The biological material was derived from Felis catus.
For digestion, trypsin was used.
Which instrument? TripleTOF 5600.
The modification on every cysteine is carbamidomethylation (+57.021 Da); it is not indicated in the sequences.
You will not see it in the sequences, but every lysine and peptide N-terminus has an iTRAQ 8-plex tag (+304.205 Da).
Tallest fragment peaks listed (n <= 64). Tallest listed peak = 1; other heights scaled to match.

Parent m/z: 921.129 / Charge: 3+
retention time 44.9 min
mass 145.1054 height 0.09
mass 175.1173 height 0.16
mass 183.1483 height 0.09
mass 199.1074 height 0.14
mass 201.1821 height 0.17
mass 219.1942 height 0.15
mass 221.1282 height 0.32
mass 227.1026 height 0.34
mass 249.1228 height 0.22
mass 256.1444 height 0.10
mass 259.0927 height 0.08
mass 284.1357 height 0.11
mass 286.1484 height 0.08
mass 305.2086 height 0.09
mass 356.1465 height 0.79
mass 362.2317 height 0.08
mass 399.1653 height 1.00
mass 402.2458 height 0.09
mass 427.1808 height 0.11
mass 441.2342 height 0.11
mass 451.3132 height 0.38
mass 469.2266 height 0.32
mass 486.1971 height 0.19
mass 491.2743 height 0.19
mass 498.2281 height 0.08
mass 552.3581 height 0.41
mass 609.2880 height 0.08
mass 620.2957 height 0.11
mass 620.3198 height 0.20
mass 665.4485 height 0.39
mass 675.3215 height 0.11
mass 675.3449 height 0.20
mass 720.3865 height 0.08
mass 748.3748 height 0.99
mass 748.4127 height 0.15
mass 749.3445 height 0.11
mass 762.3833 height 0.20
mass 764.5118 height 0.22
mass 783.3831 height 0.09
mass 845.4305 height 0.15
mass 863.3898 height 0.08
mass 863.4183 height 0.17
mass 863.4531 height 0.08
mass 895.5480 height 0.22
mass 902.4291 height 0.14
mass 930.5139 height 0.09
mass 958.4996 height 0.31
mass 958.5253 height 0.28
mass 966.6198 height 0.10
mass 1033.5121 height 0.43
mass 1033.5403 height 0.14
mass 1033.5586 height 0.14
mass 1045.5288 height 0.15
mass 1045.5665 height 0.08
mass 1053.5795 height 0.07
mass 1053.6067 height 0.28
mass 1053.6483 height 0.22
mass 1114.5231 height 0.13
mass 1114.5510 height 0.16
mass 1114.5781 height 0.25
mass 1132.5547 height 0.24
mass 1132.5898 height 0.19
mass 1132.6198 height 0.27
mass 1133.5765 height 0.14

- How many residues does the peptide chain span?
  The peptide is 23 residues long.

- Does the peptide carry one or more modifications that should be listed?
  No reportable modification.

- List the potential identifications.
  GEEQPISSPWDVVLGTSGSEVQR
Posterior probability: 0.99
Not ruled out: none found

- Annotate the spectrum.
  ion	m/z
y1	175.1173
y3	402.2458
y6	675.3449
y7	762.3833
y8	863.4183
y10	1033.5403
b1	362.2317
b2	491.2743
b3	620.3198
b4	748.3748
b5	845.4305
b6	958.5253
b7	1045.5288
b8	1132.5898
y2-NH3	286.1484
y9-H2O	902.4291
b8-H2O	1114.5781
a4	720.3865
a6	930.5139
internal-PWD	399.1653
internal-SPWD	486.1971

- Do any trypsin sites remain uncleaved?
  Zero missed sites.